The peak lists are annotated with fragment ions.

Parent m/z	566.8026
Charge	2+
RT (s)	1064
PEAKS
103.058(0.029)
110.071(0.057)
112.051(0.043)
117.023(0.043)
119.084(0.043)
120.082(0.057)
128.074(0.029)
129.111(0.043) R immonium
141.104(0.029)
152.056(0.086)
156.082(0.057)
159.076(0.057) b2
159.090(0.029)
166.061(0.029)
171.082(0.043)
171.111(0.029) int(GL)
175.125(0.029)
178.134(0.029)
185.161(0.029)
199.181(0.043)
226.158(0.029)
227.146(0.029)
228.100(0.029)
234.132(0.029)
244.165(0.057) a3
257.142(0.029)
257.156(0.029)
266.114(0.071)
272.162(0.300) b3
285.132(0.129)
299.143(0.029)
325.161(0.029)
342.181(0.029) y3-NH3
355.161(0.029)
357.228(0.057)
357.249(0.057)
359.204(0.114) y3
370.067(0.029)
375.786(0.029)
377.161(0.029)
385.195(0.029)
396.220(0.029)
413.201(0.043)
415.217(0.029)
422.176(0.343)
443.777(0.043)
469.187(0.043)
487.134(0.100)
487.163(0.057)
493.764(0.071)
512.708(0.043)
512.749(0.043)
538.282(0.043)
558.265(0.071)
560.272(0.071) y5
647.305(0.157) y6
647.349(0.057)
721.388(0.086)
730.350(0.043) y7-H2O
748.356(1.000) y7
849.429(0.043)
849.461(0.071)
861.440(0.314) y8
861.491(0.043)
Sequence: TGLITSSNPSR
Estimated confidence: 99%
Elemental formula: C46H81N15O18; Calculated mass: 1131.5884 Da; Error: +2.0 ppm; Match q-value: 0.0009; Order taken from the database: T1-G2, S7-N8, P9-R11

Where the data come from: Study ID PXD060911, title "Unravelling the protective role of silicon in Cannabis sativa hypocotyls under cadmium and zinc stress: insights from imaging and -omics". Sampled organism(s): Cannabis sativa. Conditions of this sample: material: hypocotyl; treatment: cadmium + silicon. The peptides result from digestion with trypsin. The mass spectrometer used was TripleTOF 6600, with CID as the fragmentation method.